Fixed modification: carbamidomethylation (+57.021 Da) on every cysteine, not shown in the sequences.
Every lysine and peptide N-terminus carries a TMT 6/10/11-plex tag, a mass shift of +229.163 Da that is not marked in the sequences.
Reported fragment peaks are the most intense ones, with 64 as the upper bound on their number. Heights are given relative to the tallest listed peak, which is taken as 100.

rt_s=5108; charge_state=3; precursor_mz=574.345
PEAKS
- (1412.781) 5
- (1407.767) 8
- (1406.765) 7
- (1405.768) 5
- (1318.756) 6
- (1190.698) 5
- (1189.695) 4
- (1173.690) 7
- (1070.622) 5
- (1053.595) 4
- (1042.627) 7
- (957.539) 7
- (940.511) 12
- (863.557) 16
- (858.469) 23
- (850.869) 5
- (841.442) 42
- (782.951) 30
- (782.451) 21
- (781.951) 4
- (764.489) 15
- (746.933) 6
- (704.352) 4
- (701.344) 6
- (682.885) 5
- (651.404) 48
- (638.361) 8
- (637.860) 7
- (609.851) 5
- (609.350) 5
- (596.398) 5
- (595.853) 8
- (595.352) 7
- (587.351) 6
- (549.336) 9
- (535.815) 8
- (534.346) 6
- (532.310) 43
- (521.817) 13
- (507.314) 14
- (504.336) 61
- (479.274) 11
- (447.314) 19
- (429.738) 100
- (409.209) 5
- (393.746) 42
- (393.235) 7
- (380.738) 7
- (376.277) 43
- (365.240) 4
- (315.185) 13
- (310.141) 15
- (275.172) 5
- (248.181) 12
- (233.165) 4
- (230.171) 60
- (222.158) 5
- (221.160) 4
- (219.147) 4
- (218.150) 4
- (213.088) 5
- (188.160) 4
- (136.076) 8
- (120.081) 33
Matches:
* YRPPDVLFGAK | confident
Mods: only the fixed ones
Explained intensity: 70%
Source protein: Cyclin-dependent kinase 5 (Cdk5, P49615)
Protein positions: 167-177
Species: Mus musculus
Measured neutral mass: 1720.013 Da
Order taken from the database: P3-D5
Annotation: 120.081 [immonium F], 136.076 [immonium Y], 213.088 [int(PD)], 230.171 [tag ion], 275.172 [b2²⁺], 310.141 [int(PPD)], 315.185 [b3-NH3²⁺], 365.240 [a1], 376.277 [y1], 393.235 [b1], 409.209 [int(PPDV)], 429.738 [b5²⁺], 447.314 [y2], 479.274 [b6²⁺], 504.336 [y3], 532.310 [b2-NH3], 535.815 [b7²⁺], 549.336 [b2], 609.350 [b8²⁺], 609.851 [b8²⁺ isotope], 637.860 [b9²⁺], 638.361 [b9²⁺ isotope], 651.404 [y4], 764.489 [y5], 841.442 [b5-NH3], 858.469 [b5], 863.557 [y6], 940.511 [b6-NH3], 957.539 [b6], 1042.627 [a7], 1053.595 [b7-NH3], 1070.622 [b7]

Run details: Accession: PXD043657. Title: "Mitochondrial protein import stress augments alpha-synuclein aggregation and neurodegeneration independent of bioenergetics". The sample is from Mus musculus. Proteolytic enzyme: trypsin. Instrument = Orbitrap Fusion Lumos.